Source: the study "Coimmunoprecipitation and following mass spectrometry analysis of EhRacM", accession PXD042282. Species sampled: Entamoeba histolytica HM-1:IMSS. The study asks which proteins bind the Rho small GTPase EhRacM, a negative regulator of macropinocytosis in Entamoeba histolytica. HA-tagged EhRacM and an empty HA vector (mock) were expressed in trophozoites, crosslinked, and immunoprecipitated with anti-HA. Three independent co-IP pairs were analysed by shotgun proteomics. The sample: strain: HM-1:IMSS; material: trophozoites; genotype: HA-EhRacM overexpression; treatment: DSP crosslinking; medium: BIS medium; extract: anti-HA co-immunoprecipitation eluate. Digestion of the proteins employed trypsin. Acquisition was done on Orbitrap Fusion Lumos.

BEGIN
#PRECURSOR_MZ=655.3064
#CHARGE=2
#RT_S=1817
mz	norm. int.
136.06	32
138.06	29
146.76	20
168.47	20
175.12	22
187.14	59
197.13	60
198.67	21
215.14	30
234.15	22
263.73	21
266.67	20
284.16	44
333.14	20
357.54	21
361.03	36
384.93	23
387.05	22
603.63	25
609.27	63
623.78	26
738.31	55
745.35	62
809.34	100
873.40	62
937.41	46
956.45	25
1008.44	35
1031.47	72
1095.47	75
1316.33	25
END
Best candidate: LTSAQAESM(+15.99)AER (confidence 99%)
Elemental formula: C51H88N16O22S
Error: +0.2 ppm
Matched intensity: 66%
Backbone bonds with an ion: 7 of 11
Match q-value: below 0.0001
Protein match: Uncharacterized protein (EHI_099350, C4M6C3)
Position in protein: 55-66
Species: Entamoeba histolytica
Precursor neutral mass: 1308.598 Da
Fragment annotation:
y1: 175.12
y5: 609.27
y6: 738.31
y7: 809.34
y8: 937.41
y9: 1008.44
y10: 1095.47
b2: 215.14
y7-CH4SO: 745.35
y8-CH4SO: 873.40
y10-CH4SO: 1031.47
b2-H2O: 197.13
b3-H2O: 284.16
a2: 187.14